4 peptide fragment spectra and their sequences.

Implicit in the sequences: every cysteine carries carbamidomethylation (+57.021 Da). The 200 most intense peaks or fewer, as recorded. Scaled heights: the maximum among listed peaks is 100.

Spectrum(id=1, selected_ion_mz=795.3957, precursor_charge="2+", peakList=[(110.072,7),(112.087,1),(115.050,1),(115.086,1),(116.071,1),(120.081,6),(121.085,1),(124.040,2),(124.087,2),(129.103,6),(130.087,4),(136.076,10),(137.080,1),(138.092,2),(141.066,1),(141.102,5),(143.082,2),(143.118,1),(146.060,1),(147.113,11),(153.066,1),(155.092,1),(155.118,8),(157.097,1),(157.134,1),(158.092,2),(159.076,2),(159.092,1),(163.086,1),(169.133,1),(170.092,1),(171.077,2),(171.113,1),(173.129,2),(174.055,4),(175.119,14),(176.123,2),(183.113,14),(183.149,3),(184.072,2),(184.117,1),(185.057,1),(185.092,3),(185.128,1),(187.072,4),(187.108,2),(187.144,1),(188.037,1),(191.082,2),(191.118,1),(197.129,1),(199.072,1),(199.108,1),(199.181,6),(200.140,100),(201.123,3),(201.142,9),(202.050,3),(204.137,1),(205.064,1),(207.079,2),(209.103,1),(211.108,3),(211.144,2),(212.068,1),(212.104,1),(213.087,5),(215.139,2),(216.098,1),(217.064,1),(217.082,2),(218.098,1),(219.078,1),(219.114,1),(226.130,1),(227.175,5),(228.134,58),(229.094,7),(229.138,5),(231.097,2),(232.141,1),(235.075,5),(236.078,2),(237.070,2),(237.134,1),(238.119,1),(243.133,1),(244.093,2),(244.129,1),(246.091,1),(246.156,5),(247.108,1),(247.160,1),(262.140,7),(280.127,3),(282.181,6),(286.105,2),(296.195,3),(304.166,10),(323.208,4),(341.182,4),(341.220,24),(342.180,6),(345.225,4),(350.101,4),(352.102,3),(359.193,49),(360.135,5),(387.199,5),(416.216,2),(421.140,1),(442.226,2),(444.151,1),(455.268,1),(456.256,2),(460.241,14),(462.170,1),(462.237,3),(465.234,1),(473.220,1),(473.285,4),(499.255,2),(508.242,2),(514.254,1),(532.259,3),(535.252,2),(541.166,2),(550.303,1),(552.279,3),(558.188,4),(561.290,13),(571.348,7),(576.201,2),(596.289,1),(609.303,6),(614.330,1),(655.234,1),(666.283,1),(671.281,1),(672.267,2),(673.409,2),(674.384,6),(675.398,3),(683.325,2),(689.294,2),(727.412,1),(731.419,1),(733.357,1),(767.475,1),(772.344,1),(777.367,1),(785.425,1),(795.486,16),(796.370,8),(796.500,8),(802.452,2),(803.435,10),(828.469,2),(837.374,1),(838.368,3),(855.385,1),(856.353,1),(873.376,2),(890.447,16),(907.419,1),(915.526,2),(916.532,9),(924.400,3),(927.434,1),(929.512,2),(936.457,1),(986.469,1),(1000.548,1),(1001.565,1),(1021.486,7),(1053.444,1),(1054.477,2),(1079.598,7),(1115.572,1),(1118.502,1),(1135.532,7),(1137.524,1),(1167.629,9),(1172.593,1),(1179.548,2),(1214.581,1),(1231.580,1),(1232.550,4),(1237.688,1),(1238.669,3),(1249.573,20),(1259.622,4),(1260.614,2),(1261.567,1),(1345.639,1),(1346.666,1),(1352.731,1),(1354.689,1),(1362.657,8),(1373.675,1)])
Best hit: NLINNMSEITTPDK
P(correct): 0.99
Calculated monoisotopic mass: 1588.7767 Da; Precursor mass error: +0.1 ppm; Bonds covered: 10 of 13; Residues the ladder does not order: N1-L2, S7-I9
Labelled peaks: 129.103 -> y1-18, 130.087 -> y1-17, 147.113 -> y1, 171.113 -> internal TP-28, 185.092 -> internal PD-28, 187.144 -> internal IT-28, 197.129 -> internal IT-18, 199.072 -> internal SE-18, 199.108 -> internal TP, 199.181 -> internal LI-28, 200.140 -> a2, 201.142 -> a2 isotope, 211.108 -> b2-17, 213.087 -> internal PD, 215.139 -> internal IT, 217.082 -> internal SE, 218.098 -> internal NM-28, 219.078 -> internal MS, 227.175 -> internal LI, 228.134 -> b2, 229.094 -> internal NN, 229.138 -> b2 isotope, 243.133 -> internal EI, 244.129 -> y2-18, 246.091 -> internal NM, 262.140 -> y2, 323.208 -> b3-18, 341.182 -> y3-18, 341.220 -> b3, 342.180 -> internal INN, 359.193 -> y3, 360.135 -> internal NNM, 442.226 -> y4-18, 460.241 -> y4, 473.220 -> internal INNM, 552.279 -> b5-17, 561.290 -> y5, 683.325 -> b6-17, 890.447 -> y8, 1021.486 -> y9, 1118.502 -> y10-17, 1135.532 -> y10, 1214.581 -> b11-17, 1232.550 -> y11-17, 1249.573 -> y11, 1345.639 -> y12-17, 1362.657 -> y12

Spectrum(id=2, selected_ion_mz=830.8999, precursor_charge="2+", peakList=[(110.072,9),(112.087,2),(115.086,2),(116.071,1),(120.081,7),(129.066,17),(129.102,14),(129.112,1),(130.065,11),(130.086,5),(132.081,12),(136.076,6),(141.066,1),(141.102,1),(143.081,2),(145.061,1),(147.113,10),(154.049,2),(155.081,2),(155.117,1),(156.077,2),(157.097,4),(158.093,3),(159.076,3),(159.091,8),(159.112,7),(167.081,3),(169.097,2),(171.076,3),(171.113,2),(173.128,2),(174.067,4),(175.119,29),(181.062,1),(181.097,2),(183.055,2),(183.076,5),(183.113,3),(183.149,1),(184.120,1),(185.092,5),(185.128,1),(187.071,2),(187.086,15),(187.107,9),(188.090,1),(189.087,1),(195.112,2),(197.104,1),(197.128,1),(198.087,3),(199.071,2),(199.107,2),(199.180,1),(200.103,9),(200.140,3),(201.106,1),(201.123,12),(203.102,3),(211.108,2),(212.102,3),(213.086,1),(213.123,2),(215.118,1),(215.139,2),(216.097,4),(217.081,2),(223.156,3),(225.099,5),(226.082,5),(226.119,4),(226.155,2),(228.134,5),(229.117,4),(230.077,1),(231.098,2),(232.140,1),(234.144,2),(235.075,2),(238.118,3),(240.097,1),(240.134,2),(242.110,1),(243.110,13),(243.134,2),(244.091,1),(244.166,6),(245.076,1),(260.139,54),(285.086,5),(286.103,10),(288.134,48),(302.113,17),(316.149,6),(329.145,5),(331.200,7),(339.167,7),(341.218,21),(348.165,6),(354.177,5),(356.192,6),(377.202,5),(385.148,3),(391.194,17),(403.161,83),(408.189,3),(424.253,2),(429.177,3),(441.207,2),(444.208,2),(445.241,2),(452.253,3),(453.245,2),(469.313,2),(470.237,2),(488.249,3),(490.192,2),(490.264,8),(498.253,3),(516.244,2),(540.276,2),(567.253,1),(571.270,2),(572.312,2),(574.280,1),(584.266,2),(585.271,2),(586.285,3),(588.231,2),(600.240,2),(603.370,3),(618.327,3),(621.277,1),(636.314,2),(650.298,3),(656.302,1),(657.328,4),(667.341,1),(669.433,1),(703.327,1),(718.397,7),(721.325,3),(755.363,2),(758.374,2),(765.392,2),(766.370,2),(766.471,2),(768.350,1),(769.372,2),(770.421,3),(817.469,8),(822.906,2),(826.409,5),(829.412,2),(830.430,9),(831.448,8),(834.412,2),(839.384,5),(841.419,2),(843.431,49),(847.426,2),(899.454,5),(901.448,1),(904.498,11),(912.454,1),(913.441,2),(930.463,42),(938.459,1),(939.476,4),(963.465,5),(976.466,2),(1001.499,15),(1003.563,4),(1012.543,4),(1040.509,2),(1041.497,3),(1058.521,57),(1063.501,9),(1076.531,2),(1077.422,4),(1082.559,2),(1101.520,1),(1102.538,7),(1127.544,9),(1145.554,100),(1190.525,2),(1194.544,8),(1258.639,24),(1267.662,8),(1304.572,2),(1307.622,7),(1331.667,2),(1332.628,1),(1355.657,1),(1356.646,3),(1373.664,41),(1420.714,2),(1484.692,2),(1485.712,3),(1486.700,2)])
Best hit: TWDISGASPQQVSER
P(correct): 0.99
Calculated monoisotopic mass: 1659.7853 Da; Precursor mass error: -0.0 ppm; Bonds covered: 10 of 14; Residues the ladder does not order: T1-W2, P9-Q11, S13-E14
Labelled peaks: 112.087 -> Imm-R-17, 129.066 -> internal GA, 129.112 -> Imm-R, 141.066 -> internal AS-18, 145.061 -> internal SG, 157.097 -> internal SP-28, 158.093 -> y1-17, 159.076 -> internal AS, 159.091 -> Imm-W, 159.112 -> internal VS-28, 167.081 -> internal SP-18, 169.097 -> internal VS-18, 173.128 -> internal IS-28, 175.119 -> y1, 183.113 -> internal IS-18, 185.092 -> internal SP, 187.107 -> internal VS, 189.087 -> internal SE-28, 198.087 -> internal SGA-18, 199.071 -> internal SE-18, 200.140 -> internal QV-28, 201.123 -> internal IS, 216.097 -> internal SGA, 217.081 -> internal SE, 226.119 -> internal PQ, 228.134 -> internal QV, 229.117 -> internal DI, 260.139 -> a2, 288.134 -> b2, 302.113 -> internal WD, 316.149 -> internal DIS, 354.177 -> internal PQQ, 356.192 -> internal QQV, 385.148 -> b3-18, 391.194 -> y3, 403.161 -> b3, 441.207 -> internal SPQQ, 444.208 -> internal QVSE, 453.245 -> internal PQQV, 488.249 -> a4, 490.264 -> y4, 516.244 -> b4, 540.276 -> internal PQQVS, 585.271 -> b5-18, 826.409 -> y7-17, 843.431 -> y7, 912.454 -> y8-18, 913.441 -> y8-17, 930.463 -> y8, 1001.499 -> y9, 1040.509 -> y10-18, 1041.497 -> y10-17, 1058.521 -> y10, 1127.544 -> y11-18, 1145.554 -> y11, 1258.639 -> y12, 1355.657 -> y13-18, 1356.646 -> y13-17, 1373.664 -> y13

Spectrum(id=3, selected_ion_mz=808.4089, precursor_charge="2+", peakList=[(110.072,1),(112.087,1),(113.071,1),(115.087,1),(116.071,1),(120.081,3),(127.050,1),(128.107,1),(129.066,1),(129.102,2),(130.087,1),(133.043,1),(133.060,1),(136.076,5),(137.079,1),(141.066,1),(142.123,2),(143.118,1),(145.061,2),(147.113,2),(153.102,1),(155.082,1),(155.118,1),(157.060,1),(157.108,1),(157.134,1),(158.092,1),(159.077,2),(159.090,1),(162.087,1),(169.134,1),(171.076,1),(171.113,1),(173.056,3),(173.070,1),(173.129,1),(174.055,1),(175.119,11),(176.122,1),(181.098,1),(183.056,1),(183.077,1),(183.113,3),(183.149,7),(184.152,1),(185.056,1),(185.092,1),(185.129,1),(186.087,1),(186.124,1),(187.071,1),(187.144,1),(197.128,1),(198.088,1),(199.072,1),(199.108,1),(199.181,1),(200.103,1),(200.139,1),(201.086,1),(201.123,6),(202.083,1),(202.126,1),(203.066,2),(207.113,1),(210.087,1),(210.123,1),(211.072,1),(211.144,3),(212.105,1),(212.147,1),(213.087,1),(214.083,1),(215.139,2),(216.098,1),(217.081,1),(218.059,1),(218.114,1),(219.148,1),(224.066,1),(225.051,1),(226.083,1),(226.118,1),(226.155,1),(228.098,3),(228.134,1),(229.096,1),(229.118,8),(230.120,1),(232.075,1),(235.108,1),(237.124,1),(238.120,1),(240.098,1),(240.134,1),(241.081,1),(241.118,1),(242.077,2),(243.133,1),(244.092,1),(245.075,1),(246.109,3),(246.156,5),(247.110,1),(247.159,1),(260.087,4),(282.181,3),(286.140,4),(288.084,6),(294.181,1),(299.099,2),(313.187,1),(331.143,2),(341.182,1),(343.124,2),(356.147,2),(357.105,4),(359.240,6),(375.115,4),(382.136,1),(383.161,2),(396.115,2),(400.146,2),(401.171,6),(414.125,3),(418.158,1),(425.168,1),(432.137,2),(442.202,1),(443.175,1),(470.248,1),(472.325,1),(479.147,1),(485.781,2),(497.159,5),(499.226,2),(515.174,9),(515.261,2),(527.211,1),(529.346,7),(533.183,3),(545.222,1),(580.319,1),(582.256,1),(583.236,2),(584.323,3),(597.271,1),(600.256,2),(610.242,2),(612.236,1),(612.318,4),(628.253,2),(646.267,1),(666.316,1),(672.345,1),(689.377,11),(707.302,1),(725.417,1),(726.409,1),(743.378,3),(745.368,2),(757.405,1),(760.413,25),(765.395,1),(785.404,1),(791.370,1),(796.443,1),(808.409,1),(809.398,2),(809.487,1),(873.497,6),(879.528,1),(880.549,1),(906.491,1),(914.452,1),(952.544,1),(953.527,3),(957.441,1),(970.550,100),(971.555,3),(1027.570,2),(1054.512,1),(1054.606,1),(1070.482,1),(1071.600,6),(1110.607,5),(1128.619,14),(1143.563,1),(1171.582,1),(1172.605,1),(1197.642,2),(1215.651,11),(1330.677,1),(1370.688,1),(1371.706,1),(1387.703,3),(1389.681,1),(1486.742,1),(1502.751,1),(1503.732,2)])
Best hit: IDGDSGTPIACGIIAR
P(correct): 0.99
Calculated monoisotopic mass: 1614.8036 Da; Precursor mass error: -0.2 ppm; Bonds covered: 14 of 15; Residues the ladder does not order: I1-D2
Labelled peaks: 112.087 -> Imm-R-17, 127.050 -> internal SG-18, 133.043 -> Imm-C(cam), 141.066 -> internal GT-18, 143.118 -> internal GI-28, 145.061 -> internal SG, 157.108 -> y1-18, 157.134 -> internal IA-28, 158.092 -> y1-17, 159.077 -> internal GT, 171.113 -> internal GI, 173.056 -> internal DG, 175.119 -> y1, 176.122 -> y1 isotope, 181.098 -> internal TP-18, 183.149 -> internal PI-28, 184.152 -> internal PI-28 isotope, 185.056 -> internal DS-18, 185.129 -> internal IA, 199.108 -> internal TP, 201.123 -> a2, 202.126 -> a2 isotope, 203.066 -> internal DS, 211.144 -> internal PI, 212.147 -> internal PI isotope, 218.059 -> internal CG, 228.098 -> internal SGT-18, 229.118 -> b2, 230.120 -> b2 isotope, 232.075 -> internal AC, 242.077 -> internal GDS-18, 246.109 -> internal SGT, 246.156 -> y2, 247.110 -> internal SGT isotope, 247.159 -> y2 isotope, 260.087 -> internal GDS, 282.181 -> internal PIA, 286.140 -> b3, 288.084 -> internal DGD, 331.143 -> internal CGI, 359.240 -> y3, 375.115 -> internal DGDS, 401.171 -> b4, 472.325 -> y4, 485.781 -> y9^2+, 527.211 -> b6-18, 529.346 -> y5, 545.222 -> b6, 612.318 -> internal PIACGI, 628.253 -> b7-18, 646.267 -> b7, 672.345 -> y6-17, 689.377 -> y6, 760.413 -> y7, 808.409 -> parent^2+, 873.497 -> y8, 953.527 -> y9-17, 970.550 -> y9, 971.555 -> y9 isotope, 1071.600 -> y10, 1110.607 -> y11-18, 1128.619 -> y11, 1197.642 -> y12-18, 1215.651 -> y12, 1330.677 -> y13, 1387.703 -> y14

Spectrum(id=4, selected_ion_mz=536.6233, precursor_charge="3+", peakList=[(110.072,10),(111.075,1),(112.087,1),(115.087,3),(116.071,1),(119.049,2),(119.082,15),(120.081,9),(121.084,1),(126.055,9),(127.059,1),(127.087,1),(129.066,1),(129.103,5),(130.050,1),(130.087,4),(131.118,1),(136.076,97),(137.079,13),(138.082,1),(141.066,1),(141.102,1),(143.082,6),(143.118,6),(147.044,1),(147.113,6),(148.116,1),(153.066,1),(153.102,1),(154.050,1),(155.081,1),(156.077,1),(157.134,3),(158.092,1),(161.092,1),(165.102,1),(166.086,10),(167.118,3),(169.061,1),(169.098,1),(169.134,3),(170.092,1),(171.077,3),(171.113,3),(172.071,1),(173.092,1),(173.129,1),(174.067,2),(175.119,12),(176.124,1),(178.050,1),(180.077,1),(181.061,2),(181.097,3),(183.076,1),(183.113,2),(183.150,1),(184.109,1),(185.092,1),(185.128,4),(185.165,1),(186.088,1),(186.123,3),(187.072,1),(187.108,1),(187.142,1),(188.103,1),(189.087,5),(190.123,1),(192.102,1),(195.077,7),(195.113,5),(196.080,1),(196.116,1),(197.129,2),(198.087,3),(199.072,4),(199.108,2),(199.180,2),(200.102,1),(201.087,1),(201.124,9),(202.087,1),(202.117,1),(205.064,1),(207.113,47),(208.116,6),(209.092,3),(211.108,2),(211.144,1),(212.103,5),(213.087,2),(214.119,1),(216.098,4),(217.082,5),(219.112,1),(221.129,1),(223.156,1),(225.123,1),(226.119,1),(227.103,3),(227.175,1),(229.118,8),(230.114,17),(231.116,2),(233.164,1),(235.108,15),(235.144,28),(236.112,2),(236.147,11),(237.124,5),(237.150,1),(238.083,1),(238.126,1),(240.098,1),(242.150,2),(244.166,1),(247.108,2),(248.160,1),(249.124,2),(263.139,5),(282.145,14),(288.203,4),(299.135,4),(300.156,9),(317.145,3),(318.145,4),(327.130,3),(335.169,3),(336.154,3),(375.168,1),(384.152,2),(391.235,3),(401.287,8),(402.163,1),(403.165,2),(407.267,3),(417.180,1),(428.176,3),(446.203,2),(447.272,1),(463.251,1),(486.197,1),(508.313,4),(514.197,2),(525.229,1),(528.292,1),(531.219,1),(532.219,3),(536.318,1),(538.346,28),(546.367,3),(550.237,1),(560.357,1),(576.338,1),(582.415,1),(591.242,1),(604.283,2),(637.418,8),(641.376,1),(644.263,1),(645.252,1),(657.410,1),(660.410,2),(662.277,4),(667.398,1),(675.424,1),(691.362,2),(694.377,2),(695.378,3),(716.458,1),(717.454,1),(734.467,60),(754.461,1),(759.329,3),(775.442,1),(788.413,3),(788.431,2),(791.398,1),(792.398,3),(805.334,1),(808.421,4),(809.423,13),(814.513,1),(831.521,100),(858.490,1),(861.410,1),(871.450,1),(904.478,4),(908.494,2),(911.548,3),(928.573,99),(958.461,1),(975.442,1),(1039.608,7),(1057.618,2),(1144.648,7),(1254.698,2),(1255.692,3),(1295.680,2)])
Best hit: AYTQSEPPPVHLLR
P(correct): 0.99
Calculated monoisotopic mass: 1606.8467 Da; Precursor mass error: +0.8 ppm; Bonds covered: 12 of 13; Residues the ladder does not order: A1-Y2
Labelled peaks: 110.072 -> Imm-H, 111.075 -> Imm-H isotope, 112.087 -> Imm-R-17, 136.076 -> Imm-Y, 137.079 -> Imm-Y isotope, 138.082 -> Imm-Y 2nd isotope, 158.092 -> y1-17, 167.118 -> internal PP-28, 169.134 -> internal PV-28, 175.119 -> y1, 176.124 -> y1 isotope, 188.103 -> internal QS-28, 189.087 -> internal SE-28, 195.113 -> internal PP, 196.116 -> internal PP isotope, 197.129 -> internal PV, 198.087 -> internal QS-18, 199.072 -> internal SE-18, 199.108 -> internal EP-28, 199.180 -> internal LL-28, 202.117 -> internal TQ-28, 207.113 -> a2, 208.116 -> a2 isotope, 209.092 -> internal EP-18, 212.103 -> internal TQ-18, 216.098 -> internal QS, 217.082 -> internal SE, 227.103 -> internal EP, 227.175 -> internal LL, 230.114 -> internal TQ, 231.116 -> internal TQ isotope, 235.108 -> b2, 236.112 -> b2 isotope, 288.203 -> y2, 299.135 -> internal TQS-18, 317.145 -> internal TQS, 318.145 -> b3-18, 336.154 -> b3, 391.235 -> internal PPPV, 401.287 -> y3, 446.203 -> b4-18, 447.272 -> internal PVHL, 528.292 -> internal PPPVH, 538.346 -> y4, 560.357 -> internal PVHLL, 637.418 -> y5, 641.376 -> internal PPPVHL, 657.410 -> internal PPVHLL, 662.277 -> b6-18, 734.467 -> y6, 759.329 -> b7-18, 831.521 -> y7, 911.548 -> y8-17, 928.573 -> y8, 1039.608 -> y9-18, 1057.618 -> y9, 1144.648 -> y10, 1254.698 -> y11-18, 1255.692 -> y11-18 isotope

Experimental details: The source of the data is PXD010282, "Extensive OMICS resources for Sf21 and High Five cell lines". Species listed for the study: Spodoptera frugiperda and Trichoplusia ni. Digestion: trypsin. The peak lists were processed by MaxQuant, which moves fragments of known charge to their 1+ m/z.